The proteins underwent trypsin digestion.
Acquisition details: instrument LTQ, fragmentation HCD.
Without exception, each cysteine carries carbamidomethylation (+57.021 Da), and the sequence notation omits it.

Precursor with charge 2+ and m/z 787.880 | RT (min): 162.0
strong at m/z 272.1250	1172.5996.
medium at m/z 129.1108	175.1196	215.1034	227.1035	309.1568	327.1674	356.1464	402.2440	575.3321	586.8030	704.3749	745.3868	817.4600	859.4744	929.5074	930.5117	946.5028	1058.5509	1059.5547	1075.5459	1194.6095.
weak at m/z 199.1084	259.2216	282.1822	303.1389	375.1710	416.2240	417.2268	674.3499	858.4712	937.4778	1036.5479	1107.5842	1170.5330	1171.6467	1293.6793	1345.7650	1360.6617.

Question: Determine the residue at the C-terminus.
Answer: The residue is arginine (R).

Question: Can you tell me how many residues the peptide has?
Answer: The peptide is 13 residues long.

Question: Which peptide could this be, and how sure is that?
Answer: VDGMPEEIETLWR
How sure: firm, 99%
Also possible: none

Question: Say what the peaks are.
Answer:
| m/z | ion |
|---|---|
| 175.1196 | y1 |
| 199.1084 | internal PE-CO |
| 215.1034 | b2 |
| 227.1035 | internal PE |
| 272.1250 | b3 |
| 356.1464 | internal PEE |
| 575.3321 | y4 |
| 586.8030 | y9++ |
| 704.3749 | y5 |
| 817.4600 | y6 |
| 946.5028 | y7 |
| 1075.5459 | y8 |
| 1172.5996 | y9 |
| 1360.6617 | y11 |
Looks chimeric with: APLVSAVLDNLGYSR/2 at m/z 787.93, with b3 282.1822, y8 937.4778, y9 1036.5479, y10 1107.5842, y11 1194.6095, y12 1293.6793